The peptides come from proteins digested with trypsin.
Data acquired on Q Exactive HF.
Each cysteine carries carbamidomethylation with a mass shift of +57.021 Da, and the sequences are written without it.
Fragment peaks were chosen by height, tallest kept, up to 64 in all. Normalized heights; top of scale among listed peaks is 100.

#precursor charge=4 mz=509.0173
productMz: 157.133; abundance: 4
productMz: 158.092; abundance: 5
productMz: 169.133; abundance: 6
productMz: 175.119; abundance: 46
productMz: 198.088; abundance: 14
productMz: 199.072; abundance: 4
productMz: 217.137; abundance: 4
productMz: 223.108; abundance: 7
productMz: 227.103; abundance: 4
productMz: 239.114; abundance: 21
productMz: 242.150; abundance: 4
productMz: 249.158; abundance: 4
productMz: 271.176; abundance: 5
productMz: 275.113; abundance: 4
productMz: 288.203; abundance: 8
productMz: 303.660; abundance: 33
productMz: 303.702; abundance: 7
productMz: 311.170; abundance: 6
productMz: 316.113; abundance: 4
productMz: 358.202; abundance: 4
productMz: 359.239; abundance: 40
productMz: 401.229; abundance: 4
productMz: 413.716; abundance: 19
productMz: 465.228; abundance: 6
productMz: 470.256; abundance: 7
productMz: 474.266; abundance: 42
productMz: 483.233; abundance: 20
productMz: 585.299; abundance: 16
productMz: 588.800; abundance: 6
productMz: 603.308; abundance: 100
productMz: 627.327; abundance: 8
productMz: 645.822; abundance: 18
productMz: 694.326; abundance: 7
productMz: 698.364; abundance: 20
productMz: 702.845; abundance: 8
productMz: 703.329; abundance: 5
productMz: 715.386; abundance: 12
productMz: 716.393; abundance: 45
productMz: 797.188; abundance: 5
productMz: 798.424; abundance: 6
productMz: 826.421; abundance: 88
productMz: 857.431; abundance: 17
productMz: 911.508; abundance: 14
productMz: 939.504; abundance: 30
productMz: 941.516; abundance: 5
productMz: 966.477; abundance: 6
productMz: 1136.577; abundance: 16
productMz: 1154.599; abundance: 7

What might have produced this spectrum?
LMRPEAQIQSYIEDALR
Certainty: confident

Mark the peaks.
603.308 (y5), 826.421 (b7), 175.119 (y1), 716.393 (y6), 474.266 (y4), 359.239 (y3), 939.504 (b8), 698.364 (b6), 413.716 (b7++), 585.299 (y5-H2O), 1136.577 (b10-H2O), 911.508 (a8), 627.327 (b5), 288.203 (y2), 470.256 (b8++), 1154.599 (b10), 798.424 (a7), 158.092 (y1-NH3), 271.176 (y2-NH3), 217.137 (a2), 242.150 (int. QI), 316.113 (int. EDA), 401.229 (b3), 227.103 (int. PE)

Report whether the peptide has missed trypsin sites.
Missed cleavages: none.

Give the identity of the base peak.
The annotation at m/z 603.308 is y5, which stands for the last 5 residues (EDALR), charge 1+.

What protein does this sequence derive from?
SPFH domain-containing protein (IGS65_006640, A0AAX1K0Y4), residues 105 to 121.